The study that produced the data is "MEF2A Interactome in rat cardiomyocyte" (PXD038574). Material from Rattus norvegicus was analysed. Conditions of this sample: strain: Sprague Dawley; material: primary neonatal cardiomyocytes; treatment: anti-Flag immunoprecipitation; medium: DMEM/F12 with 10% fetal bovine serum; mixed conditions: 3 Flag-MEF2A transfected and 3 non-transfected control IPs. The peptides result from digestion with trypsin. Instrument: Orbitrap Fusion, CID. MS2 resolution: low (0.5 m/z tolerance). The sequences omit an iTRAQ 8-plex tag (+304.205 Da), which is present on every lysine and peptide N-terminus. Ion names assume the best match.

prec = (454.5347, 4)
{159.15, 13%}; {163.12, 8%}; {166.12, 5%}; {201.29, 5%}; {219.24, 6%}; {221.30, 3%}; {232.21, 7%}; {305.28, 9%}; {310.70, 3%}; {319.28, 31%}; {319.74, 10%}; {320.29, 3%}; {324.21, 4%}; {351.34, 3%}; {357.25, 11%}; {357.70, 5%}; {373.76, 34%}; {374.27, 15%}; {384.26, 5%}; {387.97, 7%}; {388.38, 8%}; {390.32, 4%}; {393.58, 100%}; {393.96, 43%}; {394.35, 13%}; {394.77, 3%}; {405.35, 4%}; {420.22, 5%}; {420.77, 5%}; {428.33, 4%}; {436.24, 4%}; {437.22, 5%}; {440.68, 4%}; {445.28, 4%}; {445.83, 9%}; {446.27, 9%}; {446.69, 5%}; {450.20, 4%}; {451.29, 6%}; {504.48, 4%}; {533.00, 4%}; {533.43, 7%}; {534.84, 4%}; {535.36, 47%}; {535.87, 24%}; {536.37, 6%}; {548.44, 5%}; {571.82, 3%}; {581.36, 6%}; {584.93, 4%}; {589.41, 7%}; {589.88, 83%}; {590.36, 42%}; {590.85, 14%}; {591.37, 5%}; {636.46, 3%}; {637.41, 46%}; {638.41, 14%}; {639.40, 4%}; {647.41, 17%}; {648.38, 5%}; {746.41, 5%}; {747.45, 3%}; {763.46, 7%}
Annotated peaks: W immonium 159.15, y2(2+) 319.28, b4(2+) 373.76, b1 420.22, y1 451.29, b2 533.43, y3(2+) 535.36, y4(2+) 584.93, b5(2+) 589.88, y2 637.41, y2 13C 638.41, b3 647.41, b3 13C 648.38, b4 746.41
Proposed peptides:
1. DINVKWK: very high
Calculated mass: 1814.1182 Da
Error: -4.7 ppm
Intensity explained: 40%
Cleavages seen: 6 of 6
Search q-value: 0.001
Observed mass: 1814.110 Da
Order not shown by the fragments: none